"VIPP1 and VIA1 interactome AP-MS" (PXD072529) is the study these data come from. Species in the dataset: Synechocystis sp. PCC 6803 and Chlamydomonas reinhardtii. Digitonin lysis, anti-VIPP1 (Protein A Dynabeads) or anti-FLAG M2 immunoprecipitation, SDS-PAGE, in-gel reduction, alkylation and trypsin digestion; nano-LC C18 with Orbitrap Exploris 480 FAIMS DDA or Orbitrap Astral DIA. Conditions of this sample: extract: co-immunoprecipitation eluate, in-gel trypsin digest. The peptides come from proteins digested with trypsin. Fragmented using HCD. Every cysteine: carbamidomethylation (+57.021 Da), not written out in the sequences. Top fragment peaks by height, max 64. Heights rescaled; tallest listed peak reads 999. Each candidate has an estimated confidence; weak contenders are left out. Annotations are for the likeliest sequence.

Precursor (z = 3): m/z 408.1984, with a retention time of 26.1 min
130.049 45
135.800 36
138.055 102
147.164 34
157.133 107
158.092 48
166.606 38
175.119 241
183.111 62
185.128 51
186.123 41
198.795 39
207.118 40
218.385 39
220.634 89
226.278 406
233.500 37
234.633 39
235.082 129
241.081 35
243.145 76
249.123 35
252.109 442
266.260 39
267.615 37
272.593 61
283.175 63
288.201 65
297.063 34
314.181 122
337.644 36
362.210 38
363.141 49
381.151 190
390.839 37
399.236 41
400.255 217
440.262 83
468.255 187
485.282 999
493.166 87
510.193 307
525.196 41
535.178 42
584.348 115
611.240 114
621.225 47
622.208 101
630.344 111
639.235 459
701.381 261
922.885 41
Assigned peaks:
175.12 → y1 +R
288.20 → y2 +L
186.12 → y3++ +T(-h2o)
485.28 → y4 +N
243.15 → y4++
584.35 → y5 +V
252.11 → b2 +NH
381.15 → b3 +E
510.19 → b4 +E
639.24 → b5 +E
158.09 → y1-NH3
468.26 → y4-NH3
234.63 → y4-NH3++
235.08 → b2-NH3
363.14 → b3-H2O
493.17 → b4-NH3
621.23 → b5-H2O
622.21 → b5-NH3
611.24 → a5
525.20 → int. HEEE
Interpretation: NHEEEVNT(-h2o)LR, good, 90%
Mods: dehydration on T8; Theoretical neutral mass: 1221.5738 Da; Error: -0.4 ppm; Cleavages seen: 8 of 9